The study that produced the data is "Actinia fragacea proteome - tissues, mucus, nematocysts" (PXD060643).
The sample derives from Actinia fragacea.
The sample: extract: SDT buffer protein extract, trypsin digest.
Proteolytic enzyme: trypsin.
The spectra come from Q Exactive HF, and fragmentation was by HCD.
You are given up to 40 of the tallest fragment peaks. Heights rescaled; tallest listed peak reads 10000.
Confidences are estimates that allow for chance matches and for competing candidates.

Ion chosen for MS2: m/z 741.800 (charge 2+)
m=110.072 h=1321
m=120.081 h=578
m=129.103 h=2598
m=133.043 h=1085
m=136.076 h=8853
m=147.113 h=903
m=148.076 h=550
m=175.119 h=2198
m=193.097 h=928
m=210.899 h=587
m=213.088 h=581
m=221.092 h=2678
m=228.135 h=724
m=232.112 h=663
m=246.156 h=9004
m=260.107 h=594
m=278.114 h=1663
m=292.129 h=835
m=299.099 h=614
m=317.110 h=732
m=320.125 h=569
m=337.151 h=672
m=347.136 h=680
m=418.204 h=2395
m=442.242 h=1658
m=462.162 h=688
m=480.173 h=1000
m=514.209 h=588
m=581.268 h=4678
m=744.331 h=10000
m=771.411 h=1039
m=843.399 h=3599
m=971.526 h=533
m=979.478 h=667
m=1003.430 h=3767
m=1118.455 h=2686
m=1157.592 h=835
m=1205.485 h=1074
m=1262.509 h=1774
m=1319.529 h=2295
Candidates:
- YGGSDC(+57.02)VYYGDAR (almost certain, 99%)
Formula: C63H87N17O23S | Share of listed intensity explained: 80% | Backbone bonds with an ion: 11 of 12 | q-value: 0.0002 | Measured neutral mass: 1481.585 Da | Residues the ladder does not order: G10-D11
Fragment assignments:
744.331 → y6
246.156 → y2
136.076 → Imm-Y
581.268 → y5
1003.430 → y8
843.399 → y7
1118.455 → y9
221.092 → b2
418.204 → y4
1319.529 → y12
175.119 → y1
1262.509 → y11
278.114 → b3
133.043 → Imm-C(cam)
1205.485 → y10
480.173 → b5
193.097 → a2
317.110 → int(GGSD)
462.162 → b5-H2O
347.136 → b4-H2O
232.112 → int(C(+57.02)V-CO)
260.107 → int(C(+57.02)V)